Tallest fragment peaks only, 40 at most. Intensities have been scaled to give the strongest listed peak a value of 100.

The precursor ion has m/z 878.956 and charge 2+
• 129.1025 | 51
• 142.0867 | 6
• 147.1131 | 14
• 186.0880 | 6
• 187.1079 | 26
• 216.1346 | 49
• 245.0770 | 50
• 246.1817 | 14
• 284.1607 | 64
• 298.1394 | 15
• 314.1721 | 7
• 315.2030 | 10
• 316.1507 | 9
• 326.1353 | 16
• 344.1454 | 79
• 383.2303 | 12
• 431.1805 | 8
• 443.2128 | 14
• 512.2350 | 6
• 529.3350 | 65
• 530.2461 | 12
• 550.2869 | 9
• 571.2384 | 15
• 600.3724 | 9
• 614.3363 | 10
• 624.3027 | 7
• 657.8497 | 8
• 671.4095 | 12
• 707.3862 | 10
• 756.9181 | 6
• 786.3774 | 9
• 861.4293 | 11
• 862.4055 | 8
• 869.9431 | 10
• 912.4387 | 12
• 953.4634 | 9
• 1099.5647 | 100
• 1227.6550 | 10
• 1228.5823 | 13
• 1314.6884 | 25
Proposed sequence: EDVVSKPTDDAAPK[Carboxymethyl]VK [more likely than not]
Annotated peaks: 147.1131 -> y1, 246.1817 -> y2, 529.3350 -> y4, 600.3724 -> y5, 671.4095 -> y6, 1099.5647 -> y10, 550.2869 -> y10^2, 1227.6550 -> y11, 614.3363 -> y11^2, 1314.6884 -> y12, 657.8497 -> y12^2, 707.3862 -> y13^2, 756.9181 -> y14^2, 245.0770 -> b2, 344.1454 -> b3, 443.2128 -> b4, 530.2461 -> b5, 129.1025 -> y1-H2O, 326.1353 -> b3-H2O, 512.2350 -> b5-H2O, 953.4634 -> b9-H2O, 316.1507 -> a3, 869.9431 -> parent-H2O^2, 187.1079 -> internal-VS, 216.1346 -> internal-SK, 284.1607 -> internal-PK[Carboxymethyl], 314.1721 -> internal-DVV, 315.2030 -> internal-VSK, 383.2303 -> internal-PK[Carboxymethyl]V, 571.2384 -> internal-PTDDAA

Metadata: The study covers Caenorhabditis elegans and Homo sapiens. Digestion enzyme: trypsin. Fragment spectra were generated by HCD and measured on Q Exactive HF.